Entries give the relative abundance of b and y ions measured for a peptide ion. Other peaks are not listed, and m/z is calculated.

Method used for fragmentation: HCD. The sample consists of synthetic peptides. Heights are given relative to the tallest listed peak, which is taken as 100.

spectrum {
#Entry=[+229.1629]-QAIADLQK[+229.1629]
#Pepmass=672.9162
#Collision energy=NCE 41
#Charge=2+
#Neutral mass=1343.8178
[987.604,28] [y7]
[969.557,10] [b7]
[916.567,14] [y6]
[841.498,18] [b6]
[803.482,36] [y5]
[732.445,20] [y4]
[728.414,92] [b5]
[617.418,55] [y3]
[613.387,25] [b4]
[542.350,47] [b3]
[504.334,30] [y2]
[429.266,100] [b2]
[376.276,66] [y1]
[358.229,97] [b1]
}

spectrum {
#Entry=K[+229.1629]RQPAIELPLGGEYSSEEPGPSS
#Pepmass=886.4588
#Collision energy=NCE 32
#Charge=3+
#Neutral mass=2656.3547
[1184.621,4] [b20^2]
[1165.725,10] [b8]
[1107.584,71] [b18^2]
[1052.641,5] [b7]
[1043.062,25] [b17^2]
[978.541,8] [b16^2]
[935.025,9] [b15^2]
[891.509,14] [b14^2]
[809.978,24] [b13^2]
[745.456,4] [b12^2]
[716.945,4] [b11^2]
[688.435,12] [b10^2]
[631.893,5] [b9^2]
[583.366,13] [b8^2]
[573.251,4] [y6]
[526.824,15] [b7^2]
[462.303,2] [b6^2]
[444.209,100] [y5]
[347.156,13] [y4]
[290.135,31] [y3]
[193.082,2] [y2]
}

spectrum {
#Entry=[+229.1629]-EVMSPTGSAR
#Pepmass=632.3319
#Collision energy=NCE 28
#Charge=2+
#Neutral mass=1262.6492
[1089.545,22] [b9]
[1018.508,18] [b8]
[931.476,15] [b7]
[905.451,73] [y9]
[874.454,18] [b6]
[806.383,45] [y8]
[676.354,74] [b4]
[675.342,41] [y7]
[589.322,44] [b3]
[588.310,35] [y6]
[458.281,57] [b2]
[359.213,100] [b1]
[246.156,10] [y2]
[175.119,67] [y1]
}

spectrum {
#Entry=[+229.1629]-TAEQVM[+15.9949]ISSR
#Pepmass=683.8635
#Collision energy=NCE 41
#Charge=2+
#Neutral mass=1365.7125
[1105.576,2] [b8]
[1036.509,1] [y9]
[905.460,8] [b6]
[836.429,1] [y7]
[758.425,58] [b5]
[659.356,100] [b4]
[531.298,56] [b3]
[462.267,16] [y4]
[402.255,25] [b2]
[349.183,12] [y3]
[331.218,33] [b1]
[262.151,13] [y2]
[175.119,47] [y1]
}

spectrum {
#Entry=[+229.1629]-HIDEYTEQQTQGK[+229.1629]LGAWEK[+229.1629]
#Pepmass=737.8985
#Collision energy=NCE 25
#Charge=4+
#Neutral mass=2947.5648
[1117.536,33] [b7]
[988.494,17] [b6]
[916.525,33] [y12^2]
[887.446,17] [b5]
[852.496,50] [y11^2]
[819.456,33] [y5]
[788.467,100] [y10^2]
[724.383,33] [b4]
[691.398,50] [y3]
[687.330,50] [b9^2]
[673.913,67] [y8^2]
[623.301,33] [b8^2]
[559.272,17] [b7^2]
[505.318,33] [y2]
[494.750,17] [b6^2]
[376.276,33] [y1]
}

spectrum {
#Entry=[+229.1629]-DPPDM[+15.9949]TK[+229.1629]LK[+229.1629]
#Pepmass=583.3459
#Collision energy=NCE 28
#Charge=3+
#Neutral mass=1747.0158
[702.420,50] [y8^2]
[654.330,25] [b4]
[547.854,50] [y5^2]
[423.812,12] [y3^2]
[345.197,100] [b1]
}

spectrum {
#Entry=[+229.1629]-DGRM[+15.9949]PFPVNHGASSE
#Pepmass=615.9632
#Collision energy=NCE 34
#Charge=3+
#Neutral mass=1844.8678
[897.406,8] [y9]
[762.883,5] [b12^2]
[727.364,8] [b11^2]
[698.853,11] [b10^2]
[630.324,100] [b9^2]
[587.242,8] [y6]
[573.302,21] [b8^2]
[558.320,5] [b3]
[523.768,4] [b7^2]
[475.242,11] [b6^2]
[450.183,2] [y5]
[402.219,2] [b2]
[353.181,6] [b4^2]
[345.197,18] [b1]
[322.124,8] [y3]
[279.664,13] [b3^2]
[235.092,27] [y2]
[148.060,20] [y1]
}

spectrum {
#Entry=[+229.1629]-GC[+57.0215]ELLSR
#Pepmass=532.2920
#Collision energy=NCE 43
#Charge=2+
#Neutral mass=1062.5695
[802.433,4] [b5]
[777.392,3] [y6]
[689.349,28] [b4]
[617.362,2] [y5]
[576.265,100] [b3]
[488.319,15] [y4]
[447.222,34] [b2]
[375.235,4] [y3]
[287.192,10] [b1]
[262.151,11] [y2]
[175.119,49] [y1]
}

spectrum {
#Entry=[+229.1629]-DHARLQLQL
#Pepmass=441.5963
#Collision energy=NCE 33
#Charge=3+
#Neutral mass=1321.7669
[950.537,1] [b6]
[596.343,19] [b8^2]
[532.314,34] [b7^2]
[482.256,2] [b2]
[475.772,100] [b6^2]
[411.743,7] [b5^2]
[355.201,10] [b4^2]
[345.197,9] [b1]
[241.632,3] [b2^2]
[132.102,15] [y1]
}

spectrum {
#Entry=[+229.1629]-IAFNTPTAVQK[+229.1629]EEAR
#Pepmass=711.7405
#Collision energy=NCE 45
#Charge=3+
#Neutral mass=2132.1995
[1458.811,2] [y11]
[1357.764,17] [y10]
[1260.711,5] [y9]
[1159.663,8] [y8]
[1144.656,3] [b9]
[1088.626,7] [y7]
[1045.588,3] [b8]
[989.558,7] [y6]
[974.551,7] [b7]
[861.499,7] [y5]
[776.450,25] [b5]
[679.385,12] [y10^2]
[675.403,73] [b4]
[580.335,2] [y8^2]
[561.360,64] [b3]
[504.241,10] [y4]
[414.291,100] [b2]
[375.199,15] [y3]
[343.254,88] [b1]
[246.156,59] [y2]
[188.103,5] [y3^2]
[175.119,58] [y1]
}

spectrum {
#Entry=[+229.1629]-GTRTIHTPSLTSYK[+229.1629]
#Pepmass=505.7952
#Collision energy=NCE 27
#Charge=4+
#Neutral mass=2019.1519
[741.417,16] [b12^2]
[727.419,23] [y4]
[697.901,21] [b11^2]
[647.377,93] [b10^2]
[626.371,87] [y3]
[590.835,88] [b9^2]
[539.339,82] [y2]
[498.793,24] [b7^2]
[494.614,6] [b12^3]
[465.603,21] [b11^3]
[448.269,8] [b6^2]
[431.921,11] [b10^3]
[394.226,30] [b9^3]
[376.276,100] [y1]
[364.213,6] [y4^2]
[313.689,9] [y3^2]
[270.173,14] [y2^2]
}

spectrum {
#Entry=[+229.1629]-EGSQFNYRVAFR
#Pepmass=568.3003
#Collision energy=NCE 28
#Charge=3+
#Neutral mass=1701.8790
[892.436,30] [b6]
[778.393,32] [b5]
[764.891,73] [b11^2]
[691.357,62] [b10^2]
[672.844,70] [y11^2]
[655.838,17] [b9^2]
[644.333,5] [y10^2]
[631.325,100] [b4]
[606.304,33] [b8^2]
[536.788,5] [y8^2]
[503.266,46] [b3]
[492.293,56] [y4]
[416.234,15] [b2]
[406.232,13] [y6^2]
[393.224,34] [y3]
[359.213,16] [b1]
[324.701,5] [y5^2]
[322.187,13] [y2]
[175.119,87] [y1]
}

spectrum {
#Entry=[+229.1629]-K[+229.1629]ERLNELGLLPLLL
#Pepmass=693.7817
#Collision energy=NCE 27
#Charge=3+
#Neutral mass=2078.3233
[974.622,4] [b13^2]
[918.080,53] [b12^2]
[861.538,5] [b11^2]
[813.011,100] [b10^2]
[756.469,28] [b9^2]
[699.927,4] [b8^2]
[671.416,1] [b7^2]
[614.874,1] [b6^2]
[568.407,1] [y5]
[455.323,21] [y4]
[245.186,23] [y2]
[132.102,3] [y1]
}